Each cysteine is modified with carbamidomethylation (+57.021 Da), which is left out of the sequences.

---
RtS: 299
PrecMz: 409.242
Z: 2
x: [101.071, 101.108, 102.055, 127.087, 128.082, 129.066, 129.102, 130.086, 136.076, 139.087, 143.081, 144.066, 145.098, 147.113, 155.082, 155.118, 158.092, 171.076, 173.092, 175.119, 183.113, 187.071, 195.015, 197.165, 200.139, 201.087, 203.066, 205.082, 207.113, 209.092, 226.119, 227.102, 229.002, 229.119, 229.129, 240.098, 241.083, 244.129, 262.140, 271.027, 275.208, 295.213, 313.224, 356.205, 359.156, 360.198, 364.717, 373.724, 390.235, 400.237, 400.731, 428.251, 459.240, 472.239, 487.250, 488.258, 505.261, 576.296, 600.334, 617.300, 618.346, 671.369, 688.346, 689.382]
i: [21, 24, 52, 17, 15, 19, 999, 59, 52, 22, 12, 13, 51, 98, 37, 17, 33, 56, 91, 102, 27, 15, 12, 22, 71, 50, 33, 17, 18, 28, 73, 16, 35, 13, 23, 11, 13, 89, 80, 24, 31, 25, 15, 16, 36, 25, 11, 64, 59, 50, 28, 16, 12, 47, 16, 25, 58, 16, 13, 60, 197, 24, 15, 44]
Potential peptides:
1. AKLDKDK [highly likely]
Modified residues: none
Calculated mass: 816.4705 Da
Explained intensity: 63%
Bonds covered: 6 of 6
Order not shown by the fragments: none
Peak identities: 101.108 (Imm-K), 129.102 (y1-H2O), 130.086 (y1-NH3), 147.113 (y1), 183.113 (b2-NH3), 200.139 (b2), 244.129 (y2-H2O), 262.140 (y2), 295.213 (b3-H2O), 313.224 (b3), 359.156 (int. DKD), 364.717 (y6-H2O(2+)), 373.724 (y6(2+)), 390.235 (y3), 400.237 (precursor-H2O(2+)), 400.731 (precursor-NH3(2+)), 428.251 (b4), 472.239 (int. LDKD), 487.250 (y4-H2O), 505.261 (y4), 600.334 (y5-H2O), 618.346 (y5), 671.369 (b6)

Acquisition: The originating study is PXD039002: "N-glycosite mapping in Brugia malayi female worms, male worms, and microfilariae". The sample was sourced from Brugia malayi. The study maps N-linked glycosylation sites across the proteome of the filarial parasite Brugia malayi at three host stages: adult female worms, adult male worms and microfilariae. Tryptic peptides were deglycosylated with PNGase F in 18O water, either without enrichment (total) or after Fbs1-GYR enrichment of N-glycopeptides. Each stage sample was a pooled lysate analysed in technical triplicate. Protease used: trypsin. The experiment used Q Exactive as its mass spectrometer.